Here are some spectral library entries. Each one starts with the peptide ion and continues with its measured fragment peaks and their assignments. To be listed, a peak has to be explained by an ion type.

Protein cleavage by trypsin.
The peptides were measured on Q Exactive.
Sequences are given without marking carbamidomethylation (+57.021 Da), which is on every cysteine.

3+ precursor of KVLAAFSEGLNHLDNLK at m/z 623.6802
129.102 100 y1-H2O
130.086 10 y1-NH3
147.113 17 y1
185.129 11 LA internal
211.145 9 b2-NH3
228.171 7 b2
256.166 12 LAA internal
370.208 8 y6++
374.239 10 y3
489.272 11 y4
602.351 13 y5
618.006 10 prec-NH3+++
620.322 12 y11++
693.857 17 y12++
729.371 18 y13++
739.409 15 y6
764.893 31 y14++
812.923 9 y15-NH3++
821.434 45 y15++
821.938 51 y15++ iso1
853.453 19 y7
1023.558 21 y9
1130.624 7 b11
1152.613 11 y10
1239.637 24 y11
1386.699 8 y12
Certainty: 99%

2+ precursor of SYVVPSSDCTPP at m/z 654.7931
116.071 39 y1
136.075 4 immonium Y
213.124 100 y2
223.108 26 a2
251.103 62 b2
314.172 3 y3
350.172 80 b3
387.151 10 PSSD internal
421.246 5 a4
449.240 13 b4
547.182 4 PSSDC internal
648.230 18 PSSDCT internal
860.347 15 y8
1096.467 3 b10
Certainty: 99%